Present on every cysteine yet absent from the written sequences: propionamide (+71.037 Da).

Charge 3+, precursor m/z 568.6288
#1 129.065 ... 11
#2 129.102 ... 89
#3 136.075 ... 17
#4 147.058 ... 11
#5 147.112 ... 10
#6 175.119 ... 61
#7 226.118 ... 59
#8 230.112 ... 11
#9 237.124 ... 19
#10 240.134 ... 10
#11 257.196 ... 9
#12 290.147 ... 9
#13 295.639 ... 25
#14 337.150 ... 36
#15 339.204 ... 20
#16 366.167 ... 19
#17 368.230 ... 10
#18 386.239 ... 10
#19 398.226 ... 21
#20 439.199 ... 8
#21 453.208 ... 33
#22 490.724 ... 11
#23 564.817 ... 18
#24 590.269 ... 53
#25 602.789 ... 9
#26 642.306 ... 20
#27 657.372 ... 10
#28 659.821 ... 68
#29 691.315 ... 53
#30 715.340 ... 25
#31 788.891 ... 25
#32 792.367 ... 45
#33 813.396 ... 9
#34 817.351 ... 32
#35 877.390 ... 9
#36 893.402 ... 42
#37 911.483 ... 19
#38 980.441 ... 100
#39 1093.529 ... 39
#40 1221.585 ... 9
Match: KKEPQISTTTHYN[Deamidated]R - high
Modifications: deamidation on N13
Molecular formula: C73H118N22O25
Monoisotopic mass: 1702.8638 Da
Intensity explained: 73%
Bond coverage: 12 of 13
Protein: Receptor-type tyrosine-protein phosphatase zeta (PTPRZ1, P23471)
Location: 456-469
Observed mass: 1702.865 Da
Residues whose order the peaks leave open: none
Fragment assignments: 175.119 (y1) | 290.147 (y2) | 453.208 (y3) | 590.269 (y4) | 295.639 (y4²⁺) | 691.315 (y5) | 792.367 (y6) | 893.402 (y7) | 980.441 (y8) | 490.724 (y8²⁺) | 1093.529 (y9) | 1221.585 (y10) | 659.821 (y11²⁺) | 257.196 (b2) | 129.102 (b2²⁺) | 386.239 (b3) | 602.789 (y10-NH3²⁺) | 715.340 (y12-H2O²⁺) | 368.230 (b3-H2O) | 226.118 (internal PQ) | 339.204 (internal PQI) | 136.075 (immonium Y)

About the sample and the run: Sample organism: Homo sapiens. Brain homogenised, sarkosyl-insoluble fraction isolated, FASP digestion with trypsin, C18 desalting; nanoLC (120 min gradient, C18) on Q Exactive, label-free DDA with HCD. Recorded for this sample: material: brain tissue, Brodmann area 39; extract: sarkosyl-insoluble fraction; clinical group: corticobasal degeneration. The peptides result from digestion with trypsin. Spectra were acquired by HCD fragmentation; the instrument was Q Exactive HF.